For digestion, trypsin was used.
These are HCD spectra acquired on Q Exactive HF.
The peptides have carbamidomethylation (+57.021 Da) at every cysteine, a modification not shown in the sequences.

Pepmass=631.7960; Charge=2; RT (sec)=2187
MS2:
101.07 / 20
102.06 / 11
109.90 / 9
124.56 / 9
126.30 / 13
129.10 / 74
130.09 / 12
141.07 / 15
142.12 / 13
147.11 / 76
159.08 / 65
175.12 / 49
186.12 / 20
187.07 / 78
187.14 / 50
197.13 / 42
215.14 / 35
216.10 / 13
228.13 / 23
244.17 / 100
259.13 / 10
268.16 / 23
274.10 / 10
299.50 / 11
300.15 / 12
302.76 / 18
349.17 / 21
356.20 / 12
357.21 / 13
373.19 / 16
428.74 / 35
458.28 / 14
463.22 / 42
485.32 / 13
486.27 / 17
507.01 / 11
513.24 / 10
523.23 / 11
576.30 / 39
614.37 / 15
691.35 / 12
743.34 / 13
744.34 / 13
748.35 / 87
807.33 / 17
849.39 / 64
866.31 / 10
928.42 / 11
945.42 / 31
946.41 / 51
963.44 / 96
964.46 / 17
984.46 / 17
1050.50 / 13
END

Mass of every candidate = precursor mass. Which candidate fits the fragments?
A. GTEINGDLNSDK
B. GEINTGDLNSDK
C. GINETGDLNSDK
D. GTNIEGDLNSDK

B. A count of matched b and y ions gives 6 for A, 9 for B, 6 for C and 6 for D.

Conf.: 0.99
Peaks accounted for: 102.06 [immonium E]; 129.10 [y1-H2O]; 130.09 [y1-NH3]; 147.11 [y1]; 159.08 [a2]; 187.07 [b2]; 216.10 [internal NT]; 228.13 [internal IN]; 274.10 [internal TGD]; 300.15 [b3]; 349.17 [y3]; 463.22 [y4]; 576.30 [y5]; 748.35 [y7]; 849.39 [y8]; 945.42 [y9-H2O]; 946.41 [y9-NH3]; 963.44 [y9]